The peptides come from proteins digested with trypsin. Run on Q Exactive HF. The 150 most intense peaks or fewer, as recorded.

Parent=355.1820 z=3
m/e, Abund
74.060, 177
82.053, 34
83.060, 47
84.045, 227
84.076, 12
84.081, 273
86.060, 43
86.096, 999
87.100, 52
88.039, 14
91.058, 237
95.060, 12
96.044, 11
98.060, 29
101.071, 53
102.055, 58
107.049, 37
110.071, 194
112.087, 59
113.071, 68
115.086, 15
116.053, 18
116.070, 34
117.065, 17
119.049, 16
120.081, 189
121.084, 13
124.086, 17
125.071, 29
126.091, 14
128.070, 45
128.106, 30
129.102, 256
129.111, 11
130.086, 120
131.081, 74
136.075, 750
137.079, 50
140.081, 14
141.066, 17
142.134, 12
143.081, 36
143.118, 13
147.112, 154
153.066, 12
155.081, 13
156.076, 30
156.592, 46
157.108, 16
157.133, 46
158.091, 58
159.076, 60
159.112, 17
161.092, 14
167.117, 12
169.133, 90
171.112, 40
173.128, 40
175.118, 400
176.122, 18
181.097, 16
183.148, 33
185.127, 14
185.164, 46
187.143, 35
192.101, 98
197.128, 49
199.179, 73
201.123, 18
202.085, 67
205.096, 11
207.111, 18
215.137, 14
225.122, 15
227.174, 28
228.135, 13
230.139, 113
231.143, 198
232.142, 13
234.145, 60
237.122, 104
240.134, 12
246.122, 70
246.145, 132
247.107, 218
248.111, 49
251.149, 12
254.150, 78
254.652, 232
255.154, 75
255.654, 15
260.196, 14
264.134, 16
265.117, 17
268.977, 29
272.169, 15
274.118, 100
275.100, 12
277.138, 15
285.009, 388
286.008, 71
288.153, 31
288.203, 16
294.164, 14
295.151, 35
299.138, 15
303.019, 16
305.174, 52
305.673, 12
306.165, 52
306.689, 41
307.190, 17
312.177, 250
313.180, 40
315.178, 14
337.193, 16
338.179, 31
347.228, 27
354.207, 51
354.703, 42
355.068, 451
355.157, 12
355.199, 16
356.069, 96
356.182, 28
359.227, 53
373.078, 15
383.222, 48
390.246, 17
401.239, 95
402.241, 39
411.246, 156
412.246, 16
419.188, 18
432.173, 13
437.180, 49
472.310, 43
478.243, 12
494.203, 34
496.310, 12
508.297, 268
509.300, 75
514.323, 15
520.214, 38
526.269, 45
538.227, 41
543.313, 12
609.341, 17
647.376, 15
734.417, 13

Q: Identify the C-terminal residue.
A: Arginine (R)

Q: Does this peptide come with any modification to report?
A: Modifications to report: none.

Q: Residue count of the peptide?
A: Residues: 8.

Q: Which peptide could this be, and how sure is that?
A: QYYTPVHR
Posterior probability: 0.99

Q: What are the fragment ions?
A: 74.06 -> imm(T); 84.05 -> imm(Q-NH3); 101.07 -> a(1); 110.07 -> imm(H); 112.09 -> imm(R-NH3); 129.11 -> imm(R); 136.08 -> imm(Y); 137.08 -> imm(Y) iso1; 156.59 -> y(2)++; 157.11 -> y(1)-H2O; 158.09 -> y(1)-NH3; 175.12 -> y(1); 176.12 -> y(1) iso1; 254.65 -> y(4)++; 255.15 -> y(4)++ iso1; 255.65 -> y(4)++ iso2; 264.13 -> a(2); 274.12 -> b(2)-H2O; 275.10 -> b(2)-NH3; 294.16 -> y(2)-H2O; 295.15 -> y(2)-NH3; 305.17 -> y(5)++; 305.67 -> y(5)++ iso1; 312.18 -> y(2); 313.18 -> y(2) iso1; 411.25 -> y(3); 412.25 -> y(3) iso1; 437.18 -> b(3)-H2O; 508.30 -> y(4); 509.30 -> y(4) iso1; 538.23 -> b(4)-H2O; 609.34 -> y(5)

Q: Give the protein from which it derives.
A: Lysophospholipase NTE1 (NTE1, Q04958), residues 1347 to 1354.

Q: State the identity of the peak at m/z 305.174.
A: m/z 305.174 is assigned as y(5)++, that is, the last 5 residues (TPVHR), charge 2+.

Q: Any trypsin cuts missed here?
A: Missed cleavages: none.